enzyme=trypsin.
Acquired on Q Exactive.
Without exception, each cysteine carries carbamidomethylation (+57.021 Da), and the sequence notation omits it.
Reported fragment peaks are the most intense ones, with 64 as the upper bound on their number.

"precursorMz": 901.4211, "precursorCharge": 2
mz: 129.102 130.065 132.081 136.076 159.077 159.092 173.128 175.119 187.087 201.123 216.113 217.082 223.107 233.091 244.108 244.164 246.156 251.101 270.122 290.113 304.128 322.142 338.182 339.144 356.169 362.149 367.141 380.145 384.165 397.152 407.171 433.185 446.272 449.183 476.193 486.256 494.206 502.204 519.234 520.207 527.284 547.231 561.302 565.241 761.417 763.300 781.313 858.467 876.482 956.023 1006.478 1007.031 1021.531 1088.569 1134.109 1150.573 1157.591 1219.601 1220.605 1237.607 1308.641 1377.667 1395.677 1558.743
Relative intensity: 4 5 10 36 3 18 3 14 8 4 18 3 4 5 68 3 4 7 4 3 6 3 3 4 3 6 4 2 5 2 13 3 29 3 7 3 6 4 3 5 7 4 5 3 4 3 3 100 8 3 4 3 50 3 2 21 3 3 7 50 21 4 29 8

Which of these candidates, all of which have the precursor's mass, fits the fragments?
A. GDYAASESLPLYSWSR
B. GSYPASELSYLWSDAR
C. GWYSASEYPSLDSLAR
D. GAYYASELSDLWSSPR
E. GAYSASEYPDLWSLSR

C fits best. Tally of matched b and y ions: 5 for A, 2 for B, 17 for C, 1 for D and 2 for E.

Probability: 99%
Fragment matches:
858.467  y8
244.108  b2
1237.607  y11
1021.531  y9
136.076  imm Y
1395.677  y13
446.272  y4
1150.573  y10
1308.641  y12
216.113  a2
159.092  imm W
175.119  y1
407.171  b3
1558.743  y14
251.101  int. YS
476.193  b4-H2O
304.128  int. YSA-H2O
494.206  b4
561.302  y5
233.091  int. YS-H2O
246.156  y2
761.417  y7
547.231  b5-H2O
223.107  int. YS-CO
201.123  int. SL
1377.667  y13-H2O
565.241  b5
173.128  int. SL-CO
217.082  int. SE
1219.601  y11-H2O
781.313  b7
159.077  int. SA
322.142  int. YSA
763.300  b7-H2O
380.145  int. SEY